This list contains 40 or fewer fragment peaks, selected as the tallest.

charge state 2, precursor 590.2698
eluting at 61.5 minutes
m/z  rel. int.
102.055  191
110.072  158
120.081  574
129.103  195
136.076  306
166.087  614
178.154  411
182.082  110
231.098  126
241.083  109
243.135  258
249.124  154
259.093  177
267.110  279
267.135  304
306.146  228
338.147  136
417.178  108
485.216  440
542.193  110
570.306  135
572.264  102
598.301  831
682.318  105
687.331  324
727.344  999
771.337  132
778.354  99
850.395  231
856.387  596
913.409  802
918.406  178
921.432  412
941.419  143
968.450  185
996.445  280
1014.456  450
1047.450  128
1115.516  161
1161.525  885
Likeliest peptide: HEAFIEEGTF, 99%
Modifications: none | Formula: C54H74N12O18 | Calculated monoisotopic mass: 1178.5244 Da | Precursor mass error: +0.5 ppm | Bonds covered: 8 of 9 | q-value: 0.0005 | Protein: S-adenosylmethionine synthase isoform type-2 (MAT2A, P31153) | Taxon: Homo sapiens | Order not shown by the fragments: H1-E2
Peak assignments: 166.087 is y1 +F | 267.135 is y2 +T | 267.110 is b2 +HE | 338.147 is b3 +A | 485.216 is b4 +F | 598.301 is b5 +I | 727.344 is b6 +E | 856.387 is b7 +E | 913.409 is b8 +G | 1014.456 is b9 +T | 249.124 is y2-H2O | 306.146 is y3-H2O | 996.445 is b9-H2O | 570.306 is a5 | 231.098 is int EE-CO | 241.083 is int EE-H2O | 243.135 is int IE | 259.093 is int EE | 102.055 is E immonium | 110.072 is H immonium | 120.081 is F immonium

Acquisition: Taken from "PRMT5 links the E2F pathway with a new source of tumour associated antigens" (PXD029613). Sample: Homo sapiens. Protease treatment was omitted before the peptides were measured. MS instrument: Orbitrap Fusion Lumos.